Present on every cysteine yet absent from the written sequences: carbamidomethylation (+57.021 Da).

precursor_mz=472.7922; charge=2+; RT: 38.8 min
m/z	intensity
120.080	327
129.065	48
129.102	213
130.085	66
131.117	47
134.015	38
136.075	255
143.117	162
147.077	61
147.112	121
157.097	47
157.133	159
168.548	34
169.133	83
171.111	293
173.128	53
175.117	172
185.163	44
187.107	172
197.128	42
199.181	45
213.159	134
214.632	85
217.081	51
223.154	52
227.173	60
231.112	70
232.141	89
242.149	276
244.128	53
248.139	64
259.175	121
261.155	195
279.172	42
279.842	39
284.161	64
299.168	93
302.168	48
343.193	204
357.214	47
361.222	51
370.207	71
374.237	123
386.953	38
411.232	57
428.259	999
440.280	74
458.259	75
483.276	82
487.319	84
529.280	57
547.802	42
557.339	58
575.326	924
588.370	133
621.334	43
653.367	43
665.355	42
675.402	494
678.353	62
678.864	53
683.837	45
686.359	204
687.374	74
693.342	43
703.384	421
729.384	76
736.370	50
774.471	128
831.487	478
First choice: LGVSTLLNK (high)
Modifications: none
Molecular formula: C42H77N11O13
Calculated mass: 943.5702 Da
Bonds covered: 8 of 8
Source protein: DENN domain type RAB GEF (denn-4, U4PBM1)
Protein's organism: Caenorhabditis elegans
Observed mass: 943.570 Da
Stretches of unproven order: none
Assigned peaks: 675.402 (y6), 831.487 (y8), 171.111 (b2), 129.102 (y1-H2O), 261.155 (y2), 143.117 (a2), 588.370 (y5), 774.471 (y7), 374.237 (y3), 147.112 (y1), 487.319 (y4), 458.259 (b5), 130.085 (y1-NH3), 284.161 (internal-STL-H2O), 244.128 (y2-NH3), 302.168 (internal-STL), 357.214 (b4)

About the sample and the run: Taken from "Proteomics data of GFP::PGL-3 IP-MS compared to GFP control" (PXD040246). The material is from Caenorhabditis elegans. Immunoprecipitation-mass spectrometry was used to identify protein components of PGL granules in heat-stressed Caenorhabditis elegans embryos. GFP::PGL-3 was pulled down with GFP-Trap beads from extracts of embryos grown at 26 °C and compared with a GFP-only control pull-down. Conditions of this sample: material: embryos; treatment: heat stress (26 °C); extract: GFP-Trap immunoprecipitation. Digest: trypsin. Fragmentation was carried out by HCD, with Orbitrap Exploris 480 as the instrument.